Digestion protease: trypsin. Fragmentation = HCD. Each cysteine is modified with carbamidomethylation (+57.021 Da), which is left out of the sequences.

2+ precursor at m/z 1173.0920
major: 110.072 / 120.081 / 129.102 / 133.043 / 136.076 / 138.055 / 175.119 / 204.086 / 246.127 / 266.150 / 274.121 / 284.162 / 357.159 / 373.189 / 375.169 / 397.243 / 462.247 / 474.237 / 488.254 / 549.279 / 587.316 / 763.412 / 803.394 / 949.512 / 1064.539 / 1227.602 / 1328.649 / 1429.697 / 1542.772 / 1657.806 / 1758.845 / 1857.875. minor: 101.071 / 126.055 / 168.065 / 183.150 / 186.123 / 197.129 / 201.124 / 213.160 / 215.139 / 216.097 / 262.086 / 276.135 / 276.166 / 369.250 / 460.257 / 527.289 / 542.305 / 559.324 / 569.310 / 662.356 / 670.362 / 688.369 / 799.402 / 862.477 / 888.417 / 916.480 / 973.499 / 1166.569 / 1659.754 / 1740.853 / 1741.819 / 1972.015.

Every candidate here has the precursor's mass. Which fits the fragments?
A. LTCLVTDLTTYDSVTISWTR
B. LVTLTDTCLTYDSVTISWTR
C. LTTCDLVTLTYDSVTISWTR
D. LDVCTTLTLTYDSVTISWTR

A - LTCLVTDLTTYDSVTISWTR.

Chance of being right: 0.99
Fragment assignments: y4+ (549.279); b3+ (375.169); y12+ (1429.697); y15+ (1758.845); y11+ (1328.649); b3-H2O+ (357.159); y10+ (1227.602); y8+ (949.512); y6+ (763.412); b4+ (488.254); TCLV internal (474.237); y13+ (1542.772); y9+ (1064.539); y14+ (1657.806); imm. C(cam) (133.043); CLV internal (373.189); y1+ (175.119); CL-CO internal (246.127); CL internal (274.121); b7+ (803.394); imm. Y (136.076); b5+ (587.316); y3+ (462.247); y2+ (276.166); b2+ (215.139); y5+ (662.356); a4+ (460.257); LV internal (213.160); b8+ (916.480); y15-H2O+ (1740.853); TC internal (262.086); y7+ (862.477); b2-H2O+ (197.129); b5-H2O+ (569.310); VT internal (201.124); a5+ (559.324); y15-NH3+ (1741.819); b6-H2O+ (670.362); b6+ (688.369)